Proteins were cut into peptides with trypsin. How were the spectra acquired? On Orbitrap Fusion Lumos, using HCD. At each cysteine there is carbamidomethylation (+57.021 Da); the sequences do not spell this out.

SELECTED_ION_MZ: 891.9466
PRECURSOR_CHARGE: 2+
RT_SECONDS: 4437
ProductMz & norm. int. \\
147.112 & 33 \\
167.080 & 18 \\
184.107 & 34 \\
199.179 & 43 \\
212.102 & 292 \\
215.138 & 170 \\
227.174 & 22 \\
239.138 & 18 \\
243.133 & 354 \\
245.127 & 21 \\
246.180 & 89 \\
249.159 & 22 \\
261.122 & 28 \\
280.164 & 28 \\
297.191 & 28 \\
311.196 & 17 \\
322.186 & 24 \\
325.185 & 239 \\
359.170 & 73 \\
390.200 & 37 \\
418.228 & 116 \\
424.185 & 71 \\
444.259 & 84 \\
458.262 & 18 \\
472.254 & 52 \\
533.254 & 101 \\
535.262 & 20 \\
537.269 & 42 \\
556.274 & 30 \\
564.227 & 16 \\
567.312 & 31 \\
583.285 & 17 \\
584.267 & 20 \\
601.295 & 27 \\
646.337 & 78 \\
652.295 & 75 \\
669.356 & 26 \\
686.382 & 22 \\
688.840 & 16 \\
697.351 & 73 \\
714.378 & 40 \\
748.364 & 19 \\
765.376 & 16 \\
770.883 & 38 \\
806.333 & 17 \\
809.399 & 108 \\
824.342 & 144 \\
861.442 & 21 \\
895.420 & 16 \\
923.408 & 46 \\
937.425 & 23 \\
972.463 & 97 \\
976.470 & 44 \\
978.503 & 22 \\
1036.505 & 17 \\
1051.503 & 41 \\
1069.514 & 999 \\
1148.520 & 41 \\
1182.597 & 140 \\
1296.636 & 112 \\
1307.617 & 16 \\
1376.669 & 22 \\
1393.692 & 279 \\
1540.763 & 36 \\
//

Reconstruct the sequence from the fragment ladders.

The 2+ precursor at m/z 891.9466 corresponds to a neutral mass of 1781.879 Da.

Here is the y series, read from the C-terminus and starting from water plus a proton (19.018):
y1 147.112: +128.094 = K
y2 246.180: +99.068 = V
y4 418.228: +172.048 = possibly D + G (order not shown)
y5 533.254: +115.026 = D
y6 646.337: +113.083 = L/I
y7 809.399: +163.062 = Y
y8 972.463: +163.064 = Y
y9 1069.514: +97.051 = P
y10 1182.597: +113.083 = L/I
y11 1296.636: +114.039 = N
y12 1393.692: +97.056 = P
y13 1540.763: +147.071 = F
From the last y ion to the intact peptide (MH+): 242.12 = possibly E + L/I, or K + N (order not shown)

b ladder (N-terminus first), start = proton (1.007):
b2 243.133: +242.126 = possibly E + L/I, or K + N (order not shown)
b3 390.200: +147.067 = F
b5 601.295: +211.095 = possibly N + P (order not shown)
b6 714.378: +113.083 = L/I

Reading, N- to C-terminus: [gap 242.126]FPNLPYYLD[gap 172.048]VK (unresolved stretches are given as masses). L = Leu or Ile.

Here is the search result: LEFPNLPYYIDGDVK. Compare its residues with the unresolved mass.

242.126 = LE (calculated 242.127)
172.048 = GD (calculated 172.048)
Total: 1781.888 Da calculated, 1781.879 Da from the precursor.

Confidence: 99%
Fragment annotation: 1069.514 y9; 243.133 b2; 212.102 int(PN); 1393.692 y12; 325.185 int(PNL); 215.138 a2; 1182.597 y10; 418.228 y4; 1296.636 y11; 809.399 y7; 533.254 y5; 972.463 y8; 246.180 y2; 646.337 y6; 652.295 int(PYYID); 697.351 y12^2; 359.170 int(FPN); 424.185 int(PYY); 472.254 int(FPNL); 537.269 int(LPYY); 1051.503 y9-H2O; 714.378 b6; 770.883 y13^2; 390.200 b3; 1540.763 y13; 184.107 int(PN-CO); 147.112 y1; 261.122 int(PY); 601.295 b5; 1376.669 y12-NH3; 686.382 a6; 245.127 int(FP); 535.262 y9^2; 584.267 b5-NH3; 748.364 int(PNLPYY); 583.285 b5-H2O; 688.840 y12-NH3^2